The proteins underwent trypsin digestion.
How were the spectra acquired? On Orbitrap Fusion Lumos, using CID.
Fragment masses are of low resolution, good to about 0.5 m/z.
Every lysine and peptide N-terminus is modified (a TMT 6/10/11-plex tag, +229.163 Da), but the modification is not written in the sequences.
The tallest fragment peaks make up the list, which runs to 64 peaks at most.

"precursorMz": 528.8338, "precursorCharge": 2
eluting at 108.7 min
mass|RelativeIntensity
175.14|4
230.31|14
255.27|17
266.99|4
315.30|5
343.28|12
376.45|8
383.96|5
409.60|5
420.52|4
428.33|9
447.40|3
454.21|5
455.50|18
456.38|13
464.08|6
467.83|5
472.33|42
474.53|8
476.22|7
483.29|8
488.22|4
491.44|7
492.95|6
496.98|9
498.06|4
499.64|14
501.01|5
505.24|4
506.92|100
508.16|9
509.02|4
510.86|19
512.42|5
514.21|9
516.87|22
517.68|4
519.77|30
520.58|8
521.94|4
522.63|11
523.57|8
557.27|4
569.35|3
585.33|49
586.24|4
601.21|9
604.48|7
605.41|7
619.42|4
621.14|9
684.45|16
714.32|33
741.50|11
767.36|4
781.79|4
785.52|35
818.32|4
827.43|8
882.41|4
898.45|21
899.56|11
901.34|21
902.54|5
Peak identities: 175.14 [y1+] | 315.30 [a1+] | 343.28 [b1+] | 428.33 [a2+] | 454.21 [y4-H2O+] | 456.38 [b2+] | 472.33 [y4+] | 519.77 [precursor-H2O++] | 585.33 [b3+] | 586.24 [b3+ isotope] | 601.21 [y5+] | 684.45 [b4+] | 714.32 [y6+] | 785.52 [b5+]
Proposed sequence: LLEVTPR, probability 99%
Theoretical neutral mass: 1055.6542 Da; Backbone bonds with an ion: 6 of 6; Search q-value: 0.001; Residues whose order the peaks leave open: none